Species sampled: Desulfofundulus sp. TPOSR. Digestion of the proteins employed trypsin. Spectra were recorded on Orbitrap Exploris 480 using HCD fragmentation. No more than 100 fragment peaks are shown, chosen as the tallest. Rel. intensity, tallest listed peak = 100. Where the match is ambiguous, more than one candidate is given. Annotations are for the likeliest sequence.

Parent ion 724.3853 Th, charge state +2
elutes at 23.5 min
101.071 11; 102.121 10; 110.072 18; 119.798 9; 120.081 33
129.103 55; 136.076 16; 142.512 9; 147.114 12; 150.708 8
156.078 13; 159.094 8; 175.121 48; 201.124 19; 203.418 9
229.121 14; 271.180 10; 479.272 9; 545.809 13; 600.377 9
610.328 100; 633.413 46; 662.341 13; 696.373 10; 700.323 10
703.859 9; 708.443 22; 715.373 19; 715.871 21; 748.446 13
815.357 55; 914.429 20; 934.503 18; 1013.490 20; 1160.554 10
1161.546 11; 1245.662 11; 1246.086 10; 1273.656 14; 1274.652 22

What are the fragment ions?
175.121 is y1+ +R, 633.413 is y5+, 748.446 is y6+ +D, 934.503 is y8+ +GE, 545.809 is y9++ +R, 610.328 is y10++ +E, 229.121 is b2+ +VE, 700.323 is b6+, 815.357 is b7+ +D, 914.429 is b8+ +V, 1013.490 is b9+ +V, 1160.554 is b10+ +F, 1273.656 is b11+ +L, 271.180 is y2-NH3+, 201.124 is a2+, 1245.662 is a11+, 715.373 is p-H2O++, 715.871 is p-NH3++, 120.081 is imm(F)

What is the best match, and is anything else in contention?
VEERGEDVVFLR
Assignment confidence: near certain

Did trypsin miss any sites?
1; cleavage was missed after R4.